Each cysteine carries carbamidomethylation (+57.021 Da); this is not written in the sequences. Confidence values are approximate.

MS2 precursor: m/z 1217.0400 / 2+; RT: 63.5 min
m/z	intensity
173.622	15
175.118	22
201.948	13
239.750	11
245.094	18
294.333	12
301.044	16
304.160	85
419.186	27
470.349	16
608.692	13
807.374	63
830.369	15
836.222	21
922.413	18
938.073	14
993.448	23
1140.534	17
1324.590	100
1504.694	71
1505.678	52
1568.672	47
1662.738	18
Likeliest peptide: TFSTGVNGTPM(ox)PSFADSTTVDER
ID confidence: fairly high, 90%
Close rivals: none close
PTMs: oxidation on M11 | Explained intensity: 59% | Bond coverage: 9 of 22 | From protein: Putative Nitrite oxidoreductase, cytochrome c containing membrane subunit (NITMOv2_3640, A0A0K2GHE3) | Observed mass: 2432.065 Da | Order not shown by the fragments: T1-T9, P10-M11, P12-S13, S17-V20
Ion assignments: 175.12 -> y1; 304.16 -> y2; 419.19 -> y3; 807.37 -> y7; 922.41 -> y8; 993.45 -> y9; 1140.53 -> y10; 1324.59 -> y12; 1568.67 -> y14; 245.09 -> int(PM(ox))

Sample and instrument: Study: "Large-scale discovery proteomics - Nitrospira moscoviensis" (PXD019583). In terms of species, the sample is from Nitrospira moscoviensis. The sample: run type: fraction series; strain: M-1; genome: NZ_CP011801.1; material: cells; medium: NOB mineral salts medium with nitrite; setting: membrane bioreactor, steady state; extract: soluble protein fraction, high pH reversed-phase fractionated; fraction: high pH fraction 6. Cleaved with trypsin. The experiment used Q Exactive as its mass spectrometer.